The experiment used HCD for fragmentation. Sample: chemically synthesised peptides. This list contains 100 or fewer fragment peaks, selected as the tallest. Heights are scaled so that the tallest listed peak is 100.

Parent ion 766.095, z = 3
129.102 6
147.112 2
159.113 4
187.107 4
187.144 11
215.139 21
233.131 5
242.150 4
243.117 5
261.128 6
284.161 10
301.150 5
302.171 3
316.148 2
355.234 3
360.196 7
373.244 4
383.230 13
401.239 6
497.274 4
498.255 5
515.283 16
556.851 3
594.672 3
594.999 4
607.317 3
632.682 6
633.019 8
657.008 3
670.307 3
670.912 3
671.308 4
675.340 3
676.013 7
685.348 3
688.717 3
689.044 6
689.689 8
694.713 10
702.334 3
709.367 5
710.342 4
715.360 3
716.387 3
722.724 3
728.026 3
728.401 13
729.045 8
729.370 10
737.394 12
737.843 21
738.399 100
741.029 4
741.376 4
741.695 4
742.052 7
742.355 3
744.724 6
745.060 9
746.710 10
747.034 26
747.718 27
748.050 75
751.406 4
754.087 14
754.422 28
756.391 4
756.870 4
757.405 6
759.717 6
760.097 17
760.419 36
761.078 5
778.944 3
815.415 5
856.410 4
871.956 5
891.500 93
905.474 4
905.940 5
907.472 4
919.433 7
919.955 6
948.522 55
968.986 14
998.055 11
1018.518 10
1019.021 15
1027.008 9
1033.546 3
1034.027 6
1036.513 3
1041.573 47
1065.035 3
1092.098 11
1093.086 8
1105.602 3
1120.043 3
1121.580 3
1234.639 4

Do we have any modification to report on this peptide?
None.

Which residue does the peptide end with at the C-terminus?
Lysine [K].

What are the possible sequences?
ITSVNPQTDIDGLRNIWIIK (very strong)

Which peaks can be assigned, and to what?
y1-H2O: 129.102
y1: 147.112
y3²⁺: 187.144
b2: 215.139
b3-H2O: 284.161
int SVN: 301.150
b3: 302.171
a4: 373.244
b4-H2O: 383.230
b4: 401.239
b5-H2O: 497.274
b5-NH3: 498.255
b5: 515.283
y9²⁺: 556.851
int PQTDID: 670.307
y11²⁺: 670.912
y18³⁺: 694.713
y19³⁺: 728.401
precursor-H2O³⁺: 760.097
precursor-NH3³⁺: 760.419
y13²⁺: 778.944
y15²⁺: 891.500
y16²⁺: 948.522
y17²⁺: 998.055
y18²⁺: 1041.573
y19²⁺: 1092.098